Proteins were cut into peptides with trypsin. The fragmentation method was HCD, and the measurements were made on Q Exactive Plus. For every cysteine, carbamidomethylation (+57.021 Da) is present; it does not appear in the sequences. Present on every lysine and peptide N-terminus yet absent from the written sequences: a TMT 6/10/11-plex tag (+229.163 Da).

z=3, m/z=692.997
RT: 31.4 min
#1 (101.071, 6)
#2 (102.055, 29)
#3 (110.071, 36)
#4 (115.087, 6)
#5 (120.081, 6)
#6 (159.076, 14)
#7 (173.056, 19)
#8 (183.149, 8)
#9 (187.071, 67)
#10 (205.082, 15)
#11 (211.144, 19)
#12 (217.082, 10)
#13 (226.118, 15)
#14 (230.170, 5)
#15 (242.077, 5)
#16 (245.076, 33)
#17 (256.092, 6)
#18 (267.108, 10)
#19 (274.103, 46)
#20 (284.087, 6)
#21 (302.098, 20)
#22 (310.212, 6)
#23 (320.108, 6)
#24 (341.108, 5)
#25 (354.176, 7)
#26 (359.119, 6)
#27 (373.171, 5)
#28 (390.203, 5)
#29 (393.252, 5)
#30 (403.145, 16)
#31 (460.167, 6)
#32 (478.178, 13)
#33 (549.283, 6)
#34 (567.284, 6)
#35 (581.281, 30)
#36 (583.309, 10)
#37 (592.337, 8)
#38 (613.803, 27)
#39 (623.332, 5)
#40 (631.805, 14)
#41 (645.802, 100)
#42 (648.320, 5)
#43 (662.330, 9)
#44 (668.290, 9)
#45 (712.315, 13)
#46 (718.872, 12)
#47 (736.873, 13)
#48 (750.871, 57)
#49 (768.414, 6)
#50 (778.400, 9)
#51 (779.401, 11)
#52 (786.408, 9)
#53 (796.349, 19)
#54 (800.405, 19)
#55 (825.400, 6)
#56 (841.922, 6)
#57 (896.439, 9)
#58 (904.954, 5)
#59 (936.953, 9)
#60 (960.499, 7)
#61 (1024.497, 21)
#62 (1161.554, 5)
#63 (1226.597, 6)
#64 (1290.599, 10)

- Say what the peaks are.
  101.071,immonium Q
102.055,immonium E
110.071,immonium H
159.076,int(TG)
173.056,int(GD)
183.149,int(PL-28)
187.071,y2-18
205.082,y2
211.144,int(PL)
217.082,int(DE-28)
230.170,intact tag
245.076,int(DE)
256.092,int(TGD-18)
267.108,int(HE)
274.103,int(TGD)
302.098,y3-18
310.212,int(PLV)
320.108,y3
359.119,y4-18
373.171,int(VTGD)
403.145,int(TGDE)
460.167,y5-18
478.178,y5
581.281,b8^2
583.309,int(PLVTGD)
645.802,b9^2
648.320,b4-64
712.315,b4
750.871,b11^2
800.405,b12^2
825.400,b5
841.922,b13-18^2
896.439,b6
936.953,b15^2
960.499,b7-64
1024.497,b7
1161.554,b8
1226.597,b9-64
1290.599,b9

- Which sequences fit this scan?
  GM[Oxidation]YDLAQHEPLVTGDEG (confidence 99%)